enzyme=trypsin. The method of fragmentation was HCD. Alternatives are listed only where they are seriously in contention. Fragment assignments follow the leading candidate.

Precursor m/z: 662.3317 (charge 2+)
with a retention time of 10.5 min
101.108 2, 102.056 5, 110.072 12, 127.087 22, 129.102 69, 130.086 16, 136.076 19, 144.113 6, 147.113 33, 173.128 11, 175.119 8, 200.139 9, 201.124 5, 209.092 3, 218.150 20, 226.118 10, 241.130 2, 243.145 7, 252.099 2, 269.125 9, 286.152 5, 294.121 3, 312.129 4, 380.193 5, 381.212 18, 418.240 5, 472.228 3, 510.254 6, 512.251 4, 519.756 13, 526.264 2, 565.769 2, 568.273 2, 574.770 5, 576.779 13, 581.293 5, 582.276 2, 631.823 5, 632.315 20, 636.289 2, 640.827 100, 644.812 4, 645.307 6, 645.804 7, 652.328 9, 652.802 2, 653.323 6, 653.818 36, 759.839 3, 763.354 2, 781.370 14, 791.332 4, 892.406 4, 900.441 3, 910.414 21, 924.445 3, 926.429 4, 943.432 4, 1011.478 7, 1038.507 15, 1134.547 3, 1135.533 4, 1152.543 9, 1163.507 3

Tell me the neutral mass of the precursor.
Take the m/z, subtract 1.00728, multiply what remains by 2, and you get 1322.649 Da.

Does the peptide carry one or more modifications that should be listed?
Yes, it has carbamylation on the N-terminus.

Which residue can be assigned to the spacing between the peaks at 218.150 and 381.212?
The match is tyrosine (Y): gap 163.062, residue mass 163.063.

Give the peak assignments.
129.10	y1-H2O
653.82	p-NH3²⁺
147.11	y1
910.41	y8
218.15	y2
136.08	Y immonium
381.21	y3
130.09	y1-NH3
1038.51	y9
781.37	y7
519.76	y9²⁺
576.78	y10²⁺
200.14	y2-H2O
652.33	y6
1152.54	y10
269.13	b2-NH3
243.15	internal NK
510.25	y4
144.11	a1
653.32	p-H2O²⁺
201.12	y2-NH3
581.29	y5
102.06	E immonium
286.15	b2
1135.53	y10-NH3
926.43	b8-NH3
892.41	y8-H2O
1134.55	y10-H2O
472.23	b8²⁺
101.11	K immonium
526.26	b4-NH3
763.35	y7-H2O

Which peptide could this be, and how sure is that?
  (+43.01)-KNKEEAAEYAK (0.99)

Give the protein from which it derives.
Small ribosomal subunit protein eS6 (RPS6, P62753), residues 201 to 211.

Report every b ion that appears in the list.
b2 and b8.

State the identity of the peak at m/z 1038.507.
The annotation at m/z 1038.507 is y9, which stands for the last 9 residues (KEEAAEYAK), charge 1+.